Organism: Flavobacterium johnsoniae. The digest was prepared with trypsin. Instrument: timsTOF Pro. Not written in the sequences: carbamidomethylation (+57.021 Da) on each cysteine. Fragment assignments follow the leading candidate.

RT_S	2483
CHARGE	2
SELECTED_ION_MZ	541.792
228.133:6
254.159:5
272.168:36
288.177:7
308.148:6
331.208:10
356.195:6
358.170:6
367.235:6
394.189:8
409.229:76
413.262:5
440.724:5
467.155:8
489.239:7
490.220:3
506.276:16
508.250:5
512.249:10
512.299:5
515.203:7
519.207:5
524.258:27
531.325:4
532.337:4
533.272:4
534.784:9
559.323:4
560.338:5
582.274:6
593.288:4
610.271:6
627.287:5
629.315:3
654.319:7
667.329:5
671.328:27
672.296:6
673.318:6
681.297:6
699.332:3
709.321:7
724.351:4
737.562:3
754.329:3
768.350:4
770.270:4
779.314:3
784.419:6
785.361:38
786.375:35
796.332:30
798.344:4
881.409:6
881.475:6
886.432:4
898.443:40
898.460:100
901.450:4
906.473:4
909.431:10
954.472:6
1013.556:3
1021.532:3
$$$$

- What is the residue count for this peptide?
  It has 9 residues.

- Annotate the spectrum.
  m/z 272.17: y2
m/z 409.23: y3
m/z 524.26: y4
m/z 671.33: y5
m/z 785.36: y6
m/z 898.46: y7
m/z 506.28: y8 2+
m/z 559.32: b5
m/z 254.16: y2-H2O
m/z 768.35: y6-NH3
m/z 881.41: y7-NH3
m/z 440.72: y7-H2O 2+
m/z 531.33: a5
m/z 533.27: precursor-NH3 2+
m/z 228.13: internal IN

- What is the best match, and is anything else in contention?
  1. ALINFDHPR (prob. 99%)

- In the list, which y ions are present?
  y2, y3, y4, y5, y6, y7 and y8.

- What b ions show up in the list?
  b5.

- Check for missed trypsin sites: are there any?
  No missed cleavages.

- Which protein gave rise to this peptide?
  Uridine kinase (SAMN05444388_102649, A0A1M5JQT4), residues 51 to 59; the same sequence is also encoded elsewhere (other genes: 1).